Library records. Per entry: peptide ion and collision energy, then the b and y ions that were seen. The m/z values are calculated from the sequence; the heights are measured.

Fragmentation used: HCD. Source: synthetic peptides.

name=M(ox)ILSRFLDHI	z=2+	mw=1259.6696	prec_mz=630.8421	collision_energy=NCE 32
# mz,Height,assignment
132.102,74,y1
261.127,160,b2
269.161,465,y2
384.188,111,y3
500.782,114,y8++
565.295,257,b9++
877.496,186,b7
887.473,361,y7
992.523,1000,b8
1000.557,605,y8

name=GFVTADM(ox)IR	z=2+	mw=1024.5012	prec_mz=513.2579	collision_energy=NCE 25
# mz,Height,assignment
175.119,43,y1
205.097,656,b2
288.203,28,y2
304.166,242,b3
311.155,9,y5++
361.679,68,y6++
405.213,107,b4
411.213,230,y7++
435.238,43,y3
476.250,24,b5
484.747,5,y8++
550.265,227,y4
591.277,3,b6
621.302,438,y5
722.350,1000,y6
738.313,3,b7
821.419,255,y7
851.397,3,b8

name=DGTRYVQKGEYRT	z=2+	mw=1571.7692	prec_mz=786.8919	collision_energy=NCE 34
# mz,Height,assignment
274.103,18,b3
276.167,40,y2
430.204,64,b4
439.230,320,y3
625.294,71,y5
649.312,28,b11++
650.344,28,y10++
692.336,33,b6
727.363,135,b12++
729.378,1000,y12++
753.389,68,y6
820.395,44,b7
881.448,85,y7
948.490,29,b8
980.516,74,y8
1134.554,125,b10
1143.579,92,y9

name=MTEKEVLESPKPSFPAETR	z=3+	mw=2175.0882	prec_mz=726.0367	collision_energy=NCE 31
# mz,Height,assignment
175.119,184,y1
233.095,86,b2
276.167,227,y2
452.730,122,y8++
573.299,186,y5
608.820,138,y11++
619.276,111,b5
673.341,114,y12++
718.344,107,b6
720.367,547,y6
729.883,121,y13++
779.417,180,y14++
807.400,103,y7
831.428,91,b7
843.938,247,y15++
886.450,59,b16++
904.452,1000,y8
907.986,183,y16++
960.471,86,b8
972.507,143,y17++
1023.031,165,y18++
1032.547,61,y9
1047.503,148,b9
1129.600,83,y10

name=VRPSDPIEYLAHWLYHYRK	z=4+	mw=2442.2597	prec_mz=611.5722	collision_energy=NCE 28
# mz,Height,assignment
302.172,41,y4++
326.674,284,b6++
383.216,47,b7++
447.738,97,b8++
466.277,57,y3
517.274,106,y11+++
529.269,46,b9++
555.289,450,b5
601.815,148,y8++
603.336,47,y4
630.333,76,y14+++
637.333,254,y9++
652.341,457,b6
693.875,192,y10++
765.425,206,b7
766.392,105,b18+++
766.399,105,y5
775.407,520,y11++
782.899,45,b13++
839.441,42,b14++
839.928,1000,y12++
894.468,169,b8
896.470,77,y13++
1057.531,61,b9

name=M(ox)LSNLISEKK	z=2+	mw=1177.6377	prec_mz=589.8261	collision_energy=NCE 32
# mz,Height,assignment
147.113,243,y1
261.127,384,b2
275.208,202,y2
348.159,73,b3
404.250,64,y3
459.766,61,y8++
462.202,62,b4
491.282,386,y4
575.286,133,b5
604.366,273,y5
688.370,42,b6
717.451,139,y6
831.493,246,y7
918.525,1000,y8
1031.609,105,y9

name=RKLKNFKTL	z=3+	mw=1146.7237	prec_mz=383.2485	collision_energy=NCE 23
# mz,Height,assignment
132.102,235,y1
233.150,193,y2
263.695,347,b4++
285.203,43,b2
320.716,67,b5++
361.245,42,y3
375.729,20,y6++
394.250,82,b6++
398.287,82,b3
458.298,1000,b7++
508.313,79,y4
508.822,443,b8++
526.382,87,b4
622.356,115,y5
640.425,33,b5
787.494,74,b6